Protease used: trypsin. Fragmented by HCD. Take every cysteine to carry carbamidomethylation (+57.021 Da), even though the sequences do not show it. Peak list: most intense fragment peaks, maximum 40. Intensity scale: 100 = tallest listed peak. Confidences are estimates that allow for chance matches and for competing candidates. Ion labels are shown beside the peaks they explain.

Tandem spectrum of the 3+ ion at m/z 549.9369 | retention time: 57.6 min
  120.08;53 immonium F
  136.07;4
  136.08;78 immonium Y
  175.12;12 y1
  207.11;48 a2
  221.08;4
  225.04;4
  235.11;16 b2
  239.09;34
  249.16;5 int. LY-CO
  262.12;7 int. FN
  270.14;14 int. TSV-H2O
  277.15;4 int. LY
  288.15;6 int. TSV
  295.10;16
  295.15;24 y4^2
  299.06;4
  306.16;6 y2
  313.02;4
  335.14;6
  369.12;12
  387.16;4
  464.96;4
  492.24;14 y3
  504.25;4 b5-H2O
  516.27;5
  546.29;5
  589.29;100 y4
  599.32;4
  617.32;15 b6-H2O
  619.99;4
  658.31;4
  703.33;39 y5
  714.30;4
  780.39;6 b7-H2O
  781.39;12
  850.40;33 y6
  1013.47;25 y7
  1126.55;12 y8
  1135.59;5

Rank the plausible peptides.
AYTSVLYFNPWMR (99%)

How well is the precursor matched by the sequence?
Error in ppm: -1.6 (calculated m/z 549.9378).

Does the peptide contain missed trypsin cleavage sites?
Count: 0.